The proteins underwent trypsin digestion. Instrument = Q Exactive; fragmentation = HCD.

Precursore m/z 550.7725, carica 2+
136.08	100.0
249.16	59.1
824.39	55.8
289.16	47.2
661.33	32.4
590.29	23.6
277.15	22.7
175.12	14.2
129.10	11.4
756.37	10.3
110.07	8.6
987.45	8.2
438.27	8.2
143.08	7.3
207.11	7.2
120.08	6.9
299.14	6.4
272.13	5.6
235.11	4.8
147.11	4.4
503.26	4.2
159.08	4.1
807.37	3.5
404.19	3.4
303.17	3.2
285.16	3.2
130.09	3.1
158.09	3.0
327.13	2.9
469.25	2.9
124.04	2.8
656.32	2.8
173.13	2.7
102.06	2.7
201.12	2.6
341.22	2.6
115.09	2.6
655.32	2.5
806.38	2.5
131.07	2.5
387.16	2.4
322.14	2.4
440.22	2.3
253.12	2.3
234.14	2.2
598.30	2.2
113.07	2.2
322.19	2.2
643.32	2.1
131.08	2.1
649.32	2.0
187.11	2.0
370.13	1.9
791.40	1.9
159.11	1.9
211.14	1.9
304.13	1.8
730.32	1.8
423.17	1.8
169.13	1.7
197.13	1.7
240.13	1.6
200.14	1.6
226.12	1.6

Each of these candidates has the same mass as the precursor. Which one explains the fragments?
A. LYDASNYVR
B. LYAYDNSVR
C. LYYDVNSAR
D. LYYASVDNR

Candidate D. The b and y ions that match come to 4 for A, 5 for B, 6 for C and 10 for D.

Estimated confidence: 99%
Fragment assignments:
ion	m/z
int AS-CO	131.08
Imm-Y	136.08
y1-NH3	158.09
int AS	159.08
int SV-CO	159.11
y1	175.12
int SV	187.11
int YA-CO	207.11
int YA	235.11
a2	249.16
y2-NH3	272.13
b2	277.15
y2	289.16
int YY-CO	299.14
int YAS-H2O	304.13
int YAS	322.14
int YY	327.13
y3-NH3	387.16
y3	404.19
b3	440.22
y4	503.26
y5	590.29
y6-H2O	643.32
y6	661.33
y7-H2O	806.38
y7-NH3	807.37
y7	824.39
y8	987.45